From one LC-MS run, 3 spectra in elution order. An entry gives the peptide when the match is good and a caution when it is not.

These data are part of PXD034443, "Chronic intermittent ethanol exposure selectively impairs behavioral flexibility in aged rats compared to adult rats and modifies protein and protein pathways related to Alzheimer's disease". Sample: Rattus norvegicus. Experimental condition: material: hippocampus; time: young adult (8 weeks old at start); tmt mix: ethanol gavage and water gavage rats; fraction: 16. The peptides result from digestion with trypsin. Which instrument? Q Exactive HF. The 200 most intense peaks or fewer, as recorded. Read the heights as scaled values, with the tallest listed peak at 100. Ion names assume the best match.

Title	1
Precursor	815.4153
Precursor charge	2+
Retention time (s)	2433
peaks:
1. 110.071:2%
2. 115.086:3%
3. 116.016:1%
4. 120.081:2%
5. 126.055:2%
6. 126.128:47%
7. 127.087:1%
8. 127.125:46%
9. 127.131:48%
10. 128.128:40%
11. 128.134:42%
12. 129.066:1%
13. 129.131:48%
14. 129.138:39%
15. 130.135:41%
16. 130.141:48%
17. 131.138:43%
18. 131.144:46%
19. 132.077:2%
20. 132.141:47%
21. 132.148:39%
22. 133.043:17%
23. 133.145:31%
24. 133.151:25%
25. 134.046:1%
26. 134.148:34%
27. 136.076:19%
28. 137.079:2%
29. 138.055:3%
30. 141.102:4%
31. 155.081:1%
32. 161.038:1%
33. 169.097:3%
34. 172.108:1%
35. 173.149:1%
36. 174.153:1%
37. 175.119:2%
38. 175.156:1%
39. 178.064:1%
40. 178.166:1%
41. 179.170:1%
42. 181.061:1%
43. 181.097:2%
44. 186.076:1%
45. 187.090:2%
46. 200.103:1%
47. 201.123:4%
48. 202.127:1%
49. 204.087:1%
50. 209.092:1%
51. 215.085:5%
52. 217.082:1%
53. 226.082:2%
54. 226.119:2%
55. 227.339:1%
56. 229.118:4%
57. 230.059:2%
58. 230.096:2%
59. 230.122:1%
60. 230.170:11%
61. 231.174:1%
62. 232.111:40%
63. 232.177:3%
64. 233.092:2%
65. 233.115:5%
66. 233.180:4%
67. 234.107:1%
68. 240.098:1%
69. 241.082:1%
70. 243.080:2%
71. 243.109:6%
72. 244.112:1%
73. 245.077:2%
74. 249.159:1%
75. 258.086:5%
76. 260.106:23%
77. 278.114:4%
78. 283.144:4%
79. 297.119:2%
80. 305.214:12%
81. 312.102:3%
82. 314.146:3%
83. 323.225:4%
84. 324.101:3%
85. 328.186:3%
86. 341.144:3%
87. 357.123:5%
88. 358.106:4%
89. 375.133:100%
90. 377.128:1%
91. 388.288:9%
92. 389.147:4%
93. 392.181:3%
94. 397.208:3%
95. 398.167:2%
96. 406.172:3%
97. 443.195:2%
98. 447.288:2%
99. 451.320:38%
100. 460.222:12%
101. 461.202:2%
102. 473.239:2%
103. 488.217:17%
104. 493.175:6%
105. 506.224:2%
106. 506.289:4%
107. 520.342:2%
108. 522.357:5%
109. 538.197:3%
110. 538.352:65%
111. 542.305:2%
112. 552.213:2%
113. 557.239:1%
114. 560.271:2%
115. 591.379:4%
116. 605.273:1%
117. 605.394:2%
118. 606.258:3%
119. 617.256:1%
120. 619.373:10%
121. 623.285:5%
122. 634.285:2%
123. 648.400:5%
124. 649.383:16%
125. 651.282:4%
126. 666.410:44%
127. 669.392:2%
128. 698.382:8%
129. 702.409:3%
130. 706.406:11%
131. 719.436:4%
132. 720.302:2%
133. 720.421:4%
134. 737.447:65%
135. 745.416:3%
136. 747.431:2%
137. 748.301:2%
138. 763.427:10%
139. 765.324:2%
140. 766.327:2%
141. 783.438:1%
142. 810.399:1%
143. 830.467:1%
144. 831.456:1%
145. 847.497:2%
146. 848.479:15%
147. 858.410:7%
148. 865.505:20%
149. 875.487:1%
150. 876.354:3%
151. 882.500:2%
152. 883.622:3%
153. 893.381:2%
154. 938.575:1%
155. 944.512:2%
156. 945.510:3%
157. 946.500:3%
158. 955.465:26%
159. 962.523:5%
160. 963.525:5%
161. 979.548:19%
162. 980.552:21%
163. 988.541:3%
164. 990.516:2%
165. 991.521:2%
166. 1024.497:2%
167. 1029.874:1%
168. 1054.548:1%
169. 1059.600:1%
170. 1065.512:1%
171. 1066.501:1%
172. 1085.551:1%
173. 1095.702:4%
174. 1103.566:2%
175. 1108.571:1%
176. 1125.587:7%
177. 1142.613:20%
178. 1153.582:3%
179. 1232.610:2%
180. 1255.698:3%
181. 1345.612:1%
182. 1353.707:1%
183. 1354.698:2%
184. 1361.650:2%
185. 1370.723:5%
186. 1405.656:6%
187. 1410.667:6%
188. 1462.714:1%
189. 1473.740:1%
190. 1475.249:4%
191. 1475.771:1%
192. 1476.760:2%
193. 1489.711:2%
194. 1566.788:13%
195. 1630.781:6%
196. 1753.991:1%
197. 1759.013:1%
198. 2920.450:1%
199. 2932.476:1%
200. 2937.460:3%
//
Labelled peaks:
y1: 451.320
y2: 538.352
y3: 666.410
y4: 737.447
y5: 865.505
y6: 979.548
y7: 1142.613
y8: 1255.698
y9: 1370.723
b2: 260.106
b3: 375.133
b4: 488.217
b5: 651.282
b6: 765.324
b7: 893.381
y2-H2O: 520.342
y3-H2O: 648.400
y3-NH3: 649.383
y4-H2O: 719.436
y4-NH3: 720.421
y5-H2O: 847.497
y5-NH3: 848.479
y6-NH3: 962.523
y7-NH3: 1125.587
y9-NH3: 1353.707
b3-H2O: 357.123
b6-NH3: 748.301
b7-NH3: 876.354
a2: 232.111
a4: 460.222
a5: 623.285
internal QA-CO: 172.108
internal QA: 200.103
internal DL-CO: 201.123
internal DL: 229.118
internal NQ: 243.109
internal YN: 278.114
internal NQA: 314.146
internal VDL: 328.186
internal DLY: 392.181
internal YNQ: 406.172
internal DLYN: 506.224
imm(C(cam)): 133.043
imm(Y): 136.076
intact tag: 305.214
tag reporter: 126.128
tag reporter: 127.125
tag reporter: 127.131
tag reporter: 128.128
tag reporter: 128.134
tag reporter: 129.131
tag reporter: 129.138
tag reporter: 130.135
tag reporter: 130.141
tag reporter: 131.138
tag reporter: 131.144
tag reporter: 132.141
tag reporter: 132.148
tag reporter: 133.145
tag reporter: 133.151
tag reporter: 134.148
imm(C(cam)) 13C: 134.046
imm(Y) 13C: 137.079
internal DL-CO 13C: 202.127
internal DL 13C: 230.122
a2 13C: 233.115
internal NQ 13C: 244.112
y6-NH3 13C: 963.525
y6 13C: 980.552
Hits:
#1 C(cam)VDLYNQAQSK(tmtpro), probability 0.99

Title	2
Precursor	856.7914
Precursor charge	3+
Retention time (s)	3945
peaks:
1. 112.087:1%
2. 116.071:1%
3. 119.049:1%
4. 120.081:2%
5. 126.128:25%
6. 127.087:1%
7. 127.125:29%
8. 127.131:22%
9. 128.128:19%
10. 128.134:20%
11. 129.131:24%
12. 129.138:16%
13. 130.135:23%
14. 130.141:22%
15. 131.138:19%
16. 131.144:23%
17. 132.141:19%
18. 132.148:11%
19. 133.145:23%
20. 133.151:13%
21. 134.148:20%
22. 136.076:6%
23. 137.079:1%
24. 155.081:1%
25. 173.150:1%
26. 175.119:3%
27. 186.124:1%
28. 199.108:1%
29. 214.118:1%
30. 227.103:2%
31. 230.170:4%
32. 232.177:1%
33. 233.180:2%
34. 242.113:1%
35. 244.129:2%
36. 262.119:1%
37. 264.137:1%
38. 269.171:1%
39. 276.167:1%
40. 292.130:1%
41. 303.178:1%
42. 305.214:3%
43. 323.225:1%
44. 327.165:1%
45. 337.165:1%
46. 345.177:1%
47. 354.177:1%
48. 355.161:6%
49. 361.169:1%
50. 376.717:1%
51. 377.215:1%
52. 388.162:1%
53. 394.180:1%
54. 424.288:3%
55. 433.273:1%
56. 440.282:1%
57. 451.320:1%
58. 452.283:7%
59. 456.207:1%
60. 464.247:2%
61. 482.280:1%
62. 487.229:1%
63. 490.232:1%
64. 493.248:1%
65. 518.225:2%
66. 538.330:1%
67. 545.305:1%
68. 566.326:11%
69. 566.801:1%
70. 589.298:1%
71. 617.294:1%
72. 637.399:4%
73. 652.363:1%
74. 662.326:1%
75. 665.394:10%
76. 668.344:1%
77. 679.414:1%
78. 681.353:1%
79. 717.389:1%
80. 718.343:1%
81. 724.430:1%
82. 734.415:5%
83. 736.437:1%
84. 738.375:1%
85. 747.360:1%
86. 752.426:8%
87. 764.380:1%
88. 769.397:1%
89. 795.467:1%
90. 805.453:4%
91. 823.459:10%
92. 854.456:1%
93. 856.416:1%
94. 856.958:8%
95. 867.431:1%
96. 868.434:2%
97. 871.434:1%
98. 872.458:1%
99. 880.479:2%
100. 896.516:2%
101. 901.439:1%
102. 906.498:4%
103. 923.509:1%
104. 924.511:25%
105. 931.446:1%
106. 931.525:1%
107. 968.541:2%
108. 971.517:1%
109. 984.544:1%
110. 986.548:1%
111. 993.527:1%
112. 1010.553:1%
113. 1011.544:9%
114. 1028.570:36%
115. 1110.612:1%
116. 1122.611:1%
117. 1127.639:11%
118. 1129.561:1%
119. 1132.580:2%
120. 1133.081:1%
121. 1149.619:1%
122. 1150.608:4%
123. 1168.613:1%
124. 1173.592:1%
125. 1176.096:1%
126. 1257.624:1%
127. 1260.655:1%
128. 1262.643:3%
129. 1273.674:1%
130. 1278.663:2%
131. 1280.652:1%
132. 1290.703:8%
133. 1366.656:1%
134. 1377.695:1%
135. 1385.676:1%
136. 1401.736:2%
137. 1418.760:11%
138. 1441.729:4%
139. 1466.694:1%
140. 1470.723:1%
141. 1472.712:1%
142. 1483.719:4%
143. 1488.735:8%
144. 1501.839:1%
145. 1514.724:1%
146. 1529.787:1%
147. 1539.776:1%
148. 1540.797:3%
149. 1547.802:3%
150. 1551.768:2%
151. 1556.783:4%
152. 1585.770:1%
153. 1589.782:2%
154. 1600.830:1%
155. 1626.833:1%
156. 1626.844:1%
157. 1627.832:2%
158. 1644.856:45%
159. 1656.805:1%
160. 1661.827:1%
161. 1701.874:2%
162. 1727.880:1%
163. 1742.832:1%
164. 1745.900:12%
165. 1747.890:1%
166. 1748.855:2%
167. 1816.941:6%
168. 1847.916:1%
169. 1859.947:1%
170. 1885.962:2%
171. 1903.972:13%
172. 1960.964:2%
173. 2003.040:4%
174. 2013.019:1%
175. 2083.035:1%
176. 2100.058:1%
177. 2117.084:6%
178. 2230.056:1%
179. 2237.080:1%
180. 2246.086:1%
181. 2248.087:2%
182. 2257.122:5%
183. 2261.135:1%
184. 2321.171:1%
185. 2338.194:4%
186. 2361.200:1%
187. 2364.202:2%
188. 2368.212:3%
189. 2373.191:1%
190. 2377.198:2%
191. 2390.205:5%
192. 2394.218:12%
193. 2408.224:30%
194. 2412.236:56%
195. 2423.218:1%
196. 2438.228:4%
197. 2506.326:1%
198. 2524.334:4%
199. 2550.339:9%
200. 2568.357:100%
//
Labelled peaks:
y1: 451.320
y14: 1816.941
y15: 1903.972
y18: 2117.084
b1: 452.283
b4: 665.394
b5: 752.426
y15-H2O: 1885.962
b5-H2O: 734.415
a1: 424.288
a4: 637.399
a5: 724.430
precursor: 2568.357
imm(F): 120.081
intact tag: 305.214
tag reporter: 126.128
tag reporter: 127.125
tag reporter: 127.131
tag reporter: 128.128
tag reporter: 128.134
tag reporter: 129.131
tag reporter: 129.138
tag reporter: 130.135
tag reporter: 130.141
tag reporter: 131.138
tag reporter: 131.144
tag reporter: 132.141
tag reporter: 132.148
tag reporter: 133.145
tag reporter: 133.151
tag reporter: 134.148
Hits:
#1 (tmtpro)-FVGGSGQVSEQIM(ox)GLLGDK(tmtpro) and a sodium ion in place of a proton (+21.982 Da), position not fixed by the fragments, probability 0.25
#2 something else, probability 0.75

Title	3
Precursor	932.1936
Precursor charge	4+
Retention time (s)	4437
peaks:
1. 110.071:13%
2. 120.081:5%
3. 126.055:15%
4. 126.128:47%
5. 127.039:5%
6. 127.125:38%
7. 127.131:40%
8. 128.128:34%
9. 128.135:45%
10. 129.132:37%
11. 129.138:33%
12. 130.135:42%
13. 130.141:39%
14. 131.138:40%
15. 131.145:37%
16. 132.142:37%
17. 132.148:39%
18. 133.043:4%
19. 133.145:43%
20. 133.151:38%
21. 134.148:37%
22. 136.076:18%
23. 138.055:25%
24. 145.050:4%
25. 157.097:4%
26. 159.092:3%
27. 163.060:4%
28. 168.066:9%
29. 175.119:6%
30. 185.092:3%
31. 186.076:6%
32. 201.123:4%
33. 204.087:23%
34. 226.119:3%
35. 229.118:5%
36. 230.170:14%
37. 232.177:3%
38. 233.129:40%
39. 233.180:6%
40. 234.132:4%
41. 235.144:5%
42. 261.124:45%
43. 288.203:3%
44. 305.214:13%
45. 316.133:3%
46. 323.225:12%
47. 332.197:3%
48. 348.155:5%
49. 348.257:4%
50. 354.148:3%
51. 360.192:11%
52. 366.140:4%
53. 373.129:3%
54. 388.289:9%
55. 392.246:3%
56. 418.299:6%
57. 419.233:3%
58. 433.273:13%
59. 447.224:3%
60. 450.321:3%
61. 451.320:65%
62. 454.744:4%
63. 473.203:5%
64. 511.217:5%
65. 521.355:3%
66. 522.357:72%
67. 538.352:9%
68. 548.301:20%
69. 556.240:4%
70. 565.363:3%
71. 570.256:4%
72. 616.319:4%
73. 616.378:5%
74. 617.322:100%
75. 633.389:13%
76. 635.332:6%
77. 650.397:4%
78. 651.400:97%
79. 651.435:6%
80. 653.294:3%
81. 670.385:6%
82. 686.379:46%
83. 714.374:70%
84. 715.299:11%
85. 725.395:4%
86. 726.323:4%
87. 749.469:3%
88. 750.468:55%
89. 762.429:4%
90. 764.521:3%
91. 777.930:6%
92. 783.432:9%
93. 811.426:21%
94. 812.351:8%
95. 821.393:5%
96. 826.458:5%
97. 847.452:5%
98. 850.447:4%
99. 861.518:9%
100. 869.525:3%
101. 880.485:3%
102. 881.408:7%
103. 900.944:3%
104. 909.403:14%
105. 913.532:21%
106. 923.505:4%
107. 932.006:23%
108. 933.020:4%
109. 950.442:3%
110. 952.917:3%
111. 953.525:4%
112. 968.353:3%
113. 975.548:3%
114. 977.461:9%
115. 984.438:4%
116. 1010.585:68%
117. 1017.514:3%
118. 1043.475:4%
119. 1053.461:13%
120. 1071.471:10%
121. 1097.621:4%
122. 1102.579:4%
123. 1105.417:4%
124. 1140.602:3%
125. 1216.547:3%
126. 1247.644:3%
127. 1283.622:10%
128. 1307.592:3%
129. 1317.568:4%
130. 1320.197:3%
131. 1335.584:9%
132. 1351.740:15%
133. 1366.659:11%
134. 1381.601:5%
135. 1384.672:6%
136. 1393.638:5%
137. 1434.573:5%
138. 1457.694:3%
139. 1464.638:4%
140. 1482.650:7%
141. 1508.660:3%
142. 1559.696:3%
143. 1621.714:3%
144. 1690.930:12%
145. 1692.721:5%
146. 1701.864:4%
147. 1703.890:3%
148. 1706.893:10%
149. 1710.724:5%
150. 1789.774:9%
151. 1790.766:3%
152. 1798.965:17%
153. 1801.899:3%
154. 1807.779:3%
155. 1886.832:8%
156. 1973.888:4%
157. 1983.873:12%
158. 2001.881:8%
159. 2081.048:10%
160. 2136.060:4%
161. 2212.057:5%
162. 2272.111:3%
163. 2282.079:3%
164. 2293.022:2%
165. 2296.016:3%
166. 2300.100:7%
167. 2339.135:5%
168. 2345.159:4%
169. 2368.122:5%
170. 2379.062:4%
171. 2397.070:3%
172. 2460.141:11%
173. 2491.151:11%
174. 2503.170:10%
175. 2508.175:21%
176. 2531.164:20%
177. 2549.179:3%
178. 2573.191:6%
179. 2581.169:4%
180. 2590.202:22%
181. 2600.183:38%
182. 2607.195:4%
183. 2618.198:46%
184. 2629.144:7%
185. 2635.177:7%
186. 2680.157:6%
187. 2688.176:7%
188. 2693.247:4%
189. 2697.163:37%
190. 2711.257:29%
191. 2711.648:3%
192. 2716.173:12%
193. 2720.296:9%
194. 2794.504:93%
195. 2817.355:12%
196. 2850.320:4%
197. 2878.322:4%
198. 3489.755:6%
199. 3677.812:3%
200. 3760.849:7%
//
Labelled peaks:
y1: 451.320
y2: 522.357
y3: 651.400
y4: 750.468
y5: 913.532
y6: 1010.585
y7: 1097.621
y16: 2081.048
y18: 2345.159
y21: 2720.296
y22: 2817.355
b1: 433.273
b2: 548.301
b3: 715.299
b4: 812.351
b5: 909.403
b9: 1381.601
b10: 1482.650
b20: 2629.144
b21: 2716.173
y3-H2O: 633.389
b3-H3PO4: 617.322
b4-H3PO4: 714.374
b5-H3PO4: 811.426
b9-H3PO4: 1283.622
b10-H3PO4: 1384.672
b10-H2O: 1464.638
b13-H3PO4++: 900.944
b17-H2O: 2293.022
b18-H3PO4: 2300.100
b20-H3PO4: 2531.164
b21-H3PO4: 2618.198
b23-H3PO4: 2878.322
a5: 881.408
a21: 2688.176
internal PS-CO: 157.097
internal PS: 185.092
internal VE-CO: 201.123
internal VE: 229.118
internal PY-CO: 233.129
internal PY: 261.124
internal PSM: 316.133
internal SPY: 348.155
internal PYV: 360.192
internal SPYV: 447.224
internal PPYD: 473.203
internal PPPYD: 570.256
imm(C(cam)): 133.043
imm(Y): 136.076
intact tag: 305.214
tag reporter: 126.128
tag reporter: 127.125
tag reporter: 127.131
tag reporter: 128.128
tag reporter: 128.135
tag reporter: 129.132
tag reporter: 129.138
tag reporter: 130.135
tag reporter: 130.141
tag reporter: 131.138
tag reporter: 131.145
tag reporter: 132.142
tag reporter: 132.148
tag reporter: 133.145
tag reporter: 133.151
tag reporter: 134.148
internal PY-CO 13C: 234.132
Hits:
#1 (tmtpro)-QDS(ph)PPPPYDTYPRPPSMSC(cam)ASPYVEAK(tmtpro), probability 0.98